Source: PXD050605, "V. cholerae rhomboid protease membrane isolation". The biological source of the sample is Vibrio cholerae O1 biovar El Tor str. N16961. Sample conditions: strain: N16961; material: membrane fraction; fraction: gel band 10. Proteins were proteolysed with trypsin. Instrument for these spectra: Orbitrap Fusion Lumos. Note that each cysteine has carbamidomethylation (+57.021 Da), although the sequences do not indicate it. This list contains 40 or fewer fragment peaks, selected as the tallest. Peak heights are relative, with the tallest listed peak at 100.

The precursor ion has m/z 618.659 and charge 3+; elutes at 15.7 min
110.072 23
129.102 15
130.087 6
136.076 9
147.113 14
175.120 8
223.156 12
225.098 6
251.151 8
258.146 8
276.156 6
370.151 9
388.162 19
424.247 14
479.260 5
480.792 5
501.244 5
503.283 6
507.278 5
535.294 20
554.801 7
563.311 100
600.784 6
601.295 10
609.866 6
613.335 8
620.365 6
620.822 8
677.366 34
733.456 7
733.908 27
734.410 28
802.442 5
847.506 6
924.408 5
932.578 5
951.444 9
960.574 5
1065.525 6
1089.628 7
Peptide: YSHIIDPTTGRPINNR (90%)
PTMs: none; Elemental formula: C80H128N26O25; Calculated monoisotopic mass: 1852.9544 Da; Intensity explained: 68%; Taxon: Vibrio cholerae; Measured neutral mass: 1852.955 Da
Peak annotations:
175.120	y1
613.335	y5
563.311	y10 2+
620.822	y11 2+
677.366	y12 2+
733.908	y13 2+
802.442	y14 2+
535.294	y14 3+
388.162	b3
501.244	b4
554.801	y10-NH3 2+
370.151	b3-H2O
223.156	internal HI-CO
225.098	internal SH
251.151	internal HI
479.260	internal HIID
110.072	imm H
136.076	imm Y
734.410	y13 2+ M+1
Another precursor seems to contribute: NRVHIINLEK/2 at m/z 618.37, with y1 147.113, y2 276.156, y4 503.283, b4 507.278, b5 620.365, b8 960.574